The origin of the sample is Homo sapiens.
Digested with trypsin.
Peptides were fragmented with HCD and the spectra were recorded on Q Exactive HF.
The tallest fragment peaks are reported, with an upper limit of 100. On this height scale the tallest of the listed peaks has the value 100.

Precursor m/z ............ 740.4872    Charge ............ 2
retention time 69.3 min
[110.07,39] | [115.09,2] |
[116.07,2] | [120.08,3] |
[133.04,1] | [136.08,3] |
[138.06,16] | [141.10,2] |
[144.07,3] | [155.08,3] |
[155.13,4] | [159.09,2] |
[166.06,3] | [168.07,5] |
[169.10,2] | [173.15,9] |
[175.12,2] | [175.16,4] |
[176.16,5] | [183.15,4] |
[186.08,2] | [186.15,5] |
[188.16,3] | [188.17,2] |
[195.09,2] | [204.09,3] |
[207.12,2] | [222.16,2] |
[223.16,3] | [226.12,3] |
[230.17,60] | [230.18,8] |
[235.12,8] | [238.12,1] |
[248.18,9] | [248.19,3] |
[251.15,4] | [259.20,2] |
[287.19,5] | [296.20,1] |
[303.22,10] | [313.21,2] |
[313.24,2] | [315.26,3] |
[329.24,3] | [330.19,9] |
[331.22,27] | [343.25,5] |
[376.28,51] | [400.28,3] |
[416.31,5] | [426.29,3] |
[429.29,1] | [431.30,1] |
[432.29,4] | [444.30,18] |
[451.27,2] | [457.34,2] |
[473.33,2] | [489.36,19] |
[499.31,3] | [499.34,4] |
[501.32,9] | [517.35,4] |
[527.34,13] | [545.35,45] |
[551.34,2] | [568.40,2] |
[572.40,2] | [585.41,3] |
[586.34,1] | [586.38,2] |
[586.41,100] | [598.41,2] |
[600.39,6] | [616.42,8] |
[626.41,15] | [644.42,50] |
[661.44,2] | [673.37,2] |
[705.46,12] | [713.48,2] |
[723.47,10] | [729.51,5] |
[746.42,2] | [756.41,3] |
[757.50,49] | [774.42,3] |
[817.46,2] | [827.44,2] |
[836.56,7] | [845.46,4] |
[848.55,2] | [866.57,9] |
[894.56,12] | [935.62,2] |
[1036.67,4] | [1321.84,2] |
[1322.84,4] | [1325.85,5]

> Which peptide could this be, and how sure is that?
[TMT6plex]-TLTVLHPLK[TMT6plex]
Confidence: 0.99

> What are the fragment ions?
imm H at 110.07, internal HP-CO at 207.12, internal LH-CO at 223.16, whole tag at 230.17, internal HP at 235.12, internal LH at 251.15, a1 at 303.22, b1 at 331.22, y1 at 376.28, a2 at 416.31, b2-H2O at 426.29, b2 at 444.30, internal TVLH at 451.27, y2 at 489.36, a3 at 517.35, b3-H2O at 527.34, b3 at 545.35, y3-H2O at 568.40, y3 at 586.41, a4 at 616.42, b4-H2O at 626.41, b4 at 644.42, y4-H2O at 705.46, y4 at 723.47, a5 at 729.51, b5 at 757.50, y5 at 836.56, a6 at 866.57, b6 at 894.56, y6 at 935.62, y7 at 1036.67

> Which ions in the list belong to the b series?
b1, b2, b3, b4, b5 and b6.

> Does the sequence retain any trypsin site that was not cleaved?
Zero.

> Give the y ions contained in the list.
y1, y2, y3, y4, y5, y6 and y7.

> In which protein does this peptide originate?
Protein YIPF5 (YIPF5, Q969M3), residues 107 to 115.